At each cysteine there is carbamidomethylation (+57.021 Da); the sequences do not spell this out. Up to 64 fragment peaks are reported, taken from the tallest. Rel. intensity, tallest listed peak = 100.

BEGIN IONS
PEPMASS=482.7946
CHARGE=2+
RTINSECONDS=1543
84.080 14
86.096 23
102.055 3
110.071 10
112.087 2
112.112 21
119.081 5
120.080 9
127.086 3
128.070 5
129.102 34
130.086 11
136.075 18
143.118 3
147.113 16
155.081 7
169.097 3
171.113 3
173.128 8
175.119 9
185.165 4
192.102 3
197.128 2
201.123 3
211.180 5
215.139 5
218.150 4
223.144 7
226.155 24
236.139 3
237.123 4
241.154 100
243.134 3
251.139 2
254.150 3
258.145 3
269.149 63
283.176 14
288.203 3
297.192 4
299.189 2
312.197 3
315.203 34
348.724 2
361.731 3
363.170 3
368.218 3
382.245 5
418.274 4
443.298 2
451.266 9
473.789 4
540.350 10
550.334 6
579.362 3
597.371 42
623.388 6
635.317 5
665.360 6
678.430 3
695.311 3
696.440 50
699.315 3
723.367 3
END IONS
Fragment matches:
ion	m/z
Imm-K-NH3	84.08
Imm-L/I	86.10
Imm-E	102.06
int GP-CO	127.09
a1	128.07
y1-H2O	129.10
y1-NH3	130.09
y1	147.11
int GP	155.08
int PA	169.10
y2-NH3	201.12
y2	218.15
int PK	226.16
a2	241.15
b2-H2O	251.14
int VGP	254.15
b2	269.15
int GPK	283.18
y3-H2O	297.19
y6++	299.19
y3	315.20
y7++	348.72
b3	368.22
int VGPK	382.25
y4	443.30
p-H2O++	473.79
y5	540.35
y6	597.37
y7	696.44
Top candidate: (+26)-ELVGPKPAK
Posterior probability: 0.55
Not ruled out: another sequence or form [0.45]

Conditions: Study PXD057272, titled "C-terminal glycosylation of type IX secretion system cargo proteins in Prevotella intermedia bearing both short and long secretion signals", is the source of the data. The sample derives from Prevotella intermedia ATCC 25611 = DSM 20706. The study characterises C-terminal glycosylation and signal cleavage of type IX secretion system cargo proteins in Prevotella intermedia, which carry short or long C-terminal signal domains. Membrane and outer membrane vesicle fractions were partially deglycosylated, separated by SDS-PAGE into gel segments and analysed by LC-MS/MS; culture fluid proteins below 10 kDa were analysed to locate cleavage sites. Sample details: strain: ATCC 25611; medium: brain-heart infusion and tryptic soy broth with hemin, vitamin K and cysteine; time: 24 h growth. The proteins were cleaved with trypsin. Acquisition instrument: Orbitrap Fusion Lumos.